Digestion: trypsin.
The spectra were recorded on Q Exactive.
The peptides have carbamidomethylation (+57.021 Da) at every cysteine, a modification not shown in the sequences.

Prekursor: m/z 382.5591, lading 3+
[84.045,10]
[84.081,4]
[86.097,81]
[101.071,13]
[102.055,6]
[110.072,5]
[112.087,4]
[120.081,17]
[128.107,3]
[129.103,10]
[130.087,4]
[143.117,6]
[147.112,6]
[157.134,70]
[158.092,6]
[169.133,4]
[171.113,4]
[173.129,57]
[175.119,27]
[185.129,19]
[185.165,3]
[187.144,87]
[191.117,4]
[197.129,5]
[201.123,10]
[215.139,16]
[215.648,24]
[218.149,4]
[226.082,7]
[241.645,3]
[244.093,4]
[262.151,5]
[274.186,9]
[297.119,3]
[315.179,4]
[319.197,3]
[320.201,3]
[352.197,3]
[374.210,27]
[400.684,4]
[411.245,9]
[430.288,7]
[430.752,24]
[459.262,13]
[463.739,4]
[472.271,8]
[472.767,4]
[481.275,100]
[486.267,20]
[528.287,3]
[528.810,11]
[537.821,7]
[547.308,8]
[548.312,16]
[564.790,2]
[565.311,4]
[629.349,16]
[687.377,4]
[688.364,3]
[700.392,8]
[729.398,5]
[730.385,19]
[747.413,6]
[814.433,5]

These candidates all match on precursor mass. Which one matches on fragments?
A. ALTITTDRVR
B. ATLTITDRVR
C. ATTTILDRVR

It's A: ALTITTDRVR.

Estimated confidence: 99%
Peak annotations: 86.097 is immonium L/I, 112.087 is immonium R-NH3, 157.134 is a2, 158.092 is y1-NH3, 175.119 is y1, 185.129 is b2, 187.144 is int(LT-CO), 197.129 is int(LT-H2O), 215.139 is int(LT), 215.648 is y3 2+, 274.186 is y2, 374.210 is y6 2+, 430.288 is y3, 430.752 is y7 2+, 472.271 is y8-H2O 2+, 472.767 is y8-NH3 2+, 481.275 is y8 2+, 528.287 is y4-NH3, 528.810 is y9-H2O 2+, 537.821 is y9 2+, 729.398 is y6-H2O, 730.385 is y6-NH3, 747.413 is y6